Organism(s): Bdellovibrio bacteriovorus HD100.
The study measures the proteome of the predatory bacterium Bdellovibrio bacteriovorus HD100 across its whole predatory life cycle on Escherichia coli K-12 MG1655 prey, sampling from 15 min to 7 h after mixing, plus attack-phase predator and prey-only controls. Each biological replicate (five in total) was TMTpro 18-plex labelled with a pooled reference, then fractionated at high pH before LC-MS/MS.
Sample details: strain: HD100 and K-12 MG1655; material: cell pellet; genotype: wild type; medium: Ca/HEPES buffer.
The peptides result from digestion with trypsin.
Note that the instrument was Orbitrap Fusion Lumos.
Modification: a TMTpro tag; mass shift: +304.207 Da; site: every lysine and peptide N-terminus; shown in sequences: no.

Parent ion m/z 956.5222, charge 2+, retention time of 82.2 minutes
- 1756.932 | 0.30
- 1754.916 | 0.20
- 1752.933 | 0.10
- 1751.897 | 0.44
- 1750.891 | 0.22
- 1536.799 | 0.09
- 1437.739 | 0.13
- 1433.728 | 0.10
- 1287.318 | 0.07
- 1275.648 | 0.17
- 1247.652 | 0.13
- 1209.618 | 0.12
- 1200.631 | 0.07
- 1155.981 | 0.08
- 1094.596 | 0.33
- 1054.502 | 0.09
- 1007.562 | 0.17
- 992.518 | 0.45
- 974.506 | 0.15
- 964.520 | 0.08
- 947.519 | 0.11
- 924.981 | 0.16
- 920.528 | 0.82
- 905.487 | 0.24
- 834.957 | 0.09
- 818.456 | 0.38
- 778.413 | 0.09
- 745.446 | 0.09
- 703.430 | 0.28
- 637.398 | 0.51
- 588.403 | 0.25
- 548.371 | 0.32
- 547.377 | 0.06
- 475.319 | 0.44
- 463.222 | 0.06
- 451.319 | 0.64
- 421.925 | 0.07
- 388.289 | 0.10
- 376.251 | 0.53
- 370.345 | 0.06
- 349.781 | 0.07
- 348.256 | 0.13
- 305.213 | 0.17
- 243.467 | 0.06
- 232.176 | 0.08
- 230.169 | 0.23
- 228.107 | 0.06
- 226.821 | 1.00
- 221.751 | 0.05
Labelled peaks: y1 +K = 451.319, y2 +W = 637.398, y4 +PW = 920.528, y5 +S = 1007.562, y6 +S = 1094.596, y7 +D = 1209.618, y9 +LD = 1437.739, y10 +V = 1536.799, b1 +A = 376.251, b2 +V = 475.319, b3 +L = 588.403, b4 +D = 703.430, b5 +D = 818.456, b6 +S = 905.487, b7 +S = 992.518, b9 +PW = 1275.648, b7-H2O = 974.506, a1 = 348.256, a7 = 964.520, a9 = 1247.652, precursor-H2O(2+) = 947.519, intact tag = 305.213
Potential peptides: {"AVLDDSSPWWK": "99%"}
Modifications: only the fixed ones; Calculated monoisotopic mass: 1911.0387 Da; Explained intensity: 60%; Bonds covered: 9 of 10; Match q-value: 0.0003; Protein match: Penicillin G acylase (Bd2313, Q6MKS0); Organism: Bdellovibrio bacteriovorus; Precursor neutral mass: 1911.030 Da